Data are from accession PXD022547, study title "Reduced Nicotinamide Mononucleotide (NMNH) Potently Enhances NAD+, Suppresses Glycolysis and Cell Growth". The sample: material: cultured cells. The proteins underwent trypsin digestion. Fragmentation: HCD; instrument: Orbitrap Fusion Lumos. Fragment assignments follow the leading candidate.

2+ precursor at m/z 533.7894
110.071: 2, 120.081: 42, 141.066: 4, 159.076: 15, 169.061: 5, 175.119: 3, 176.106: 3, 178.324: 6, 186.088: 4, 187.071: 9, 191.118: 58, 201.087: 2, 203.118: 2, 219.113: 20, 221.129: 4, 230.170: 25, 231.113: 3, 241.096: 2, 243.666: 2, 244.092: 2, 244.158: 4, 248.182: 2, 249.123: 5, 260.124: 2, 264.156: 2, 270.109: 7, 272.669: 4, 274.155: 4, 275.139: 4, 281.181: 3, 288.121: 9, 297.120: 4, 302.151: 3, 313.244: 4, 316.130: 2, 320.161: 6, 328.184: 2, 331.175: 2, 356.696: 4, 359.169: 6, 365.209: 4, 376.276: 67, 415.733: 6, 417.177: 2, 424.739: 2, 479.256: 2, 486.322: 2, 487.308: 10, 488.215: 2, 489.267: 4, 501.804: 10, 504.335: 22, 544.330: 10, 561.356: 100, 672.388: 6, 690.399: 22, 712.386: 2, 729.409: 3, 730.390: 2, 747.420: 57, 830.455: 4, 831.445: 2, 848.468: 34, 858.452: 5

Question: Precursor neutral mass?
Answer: By the relation M = (m/z − 1.00728) × 2, M is 1065.564 Da.

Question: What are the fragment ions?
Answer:
- 120.08: immonium F
- 141.07: TG-H2O internal
- 159.08: TG internal
- 169.06: GE-H2O internal
- 186.09: GQ internal
- 187.07: GE internal
- 191.12: a2
- 219.11: b2
- 221.13: FT-CO internal
- 230.17: whole tag
- 231.11: FT-H2O internal
- 244.09: GEG internal
- 249.12: FT internal
- 270.11: TGE-H2O internal
- 288.12: TGE internal
- 302.15: b3-H2O
- 320.16: b3
- 359.17: b4-H2O
- 365.21: y5-H2O^2
- 376.28: y1
- 415.73: y6-H2O^2
- 424.74: y6^2
- 486.32: y2-H2O
- 487.31: y2-NH3
- 488.22: b5-H2O
- 489.27: y7-H2O^2
- 504.34: y2
- 544.33: y3-NH3
- 561.36: y3
- 672.39: y4-H2O
- 690.40: y4
- 729.41: y5-H2O
- 730.39: y5-NH3
- 747.42: y5
- 830.46: y6-H2O
- 831.45: y6-NH3
- 848.47: y6

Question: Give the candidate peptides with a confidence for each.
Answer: AFTGEGQK(+229.16) (confidence 99%)

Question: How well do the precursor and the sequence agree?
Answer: Error in ppm: -1.4 (calculated m/z 533.7902).

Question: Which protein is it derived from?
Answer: NSFL1 cofactor p47 (NSFL1C, Q9UNZ2), residues 252 to 259.

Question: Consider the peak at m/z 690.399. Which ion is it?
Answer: The ion at m/z 690.399 is y4, corresponding to the last 4 residues (EGQK), charge 1+.

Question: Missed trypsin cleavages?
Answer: None present.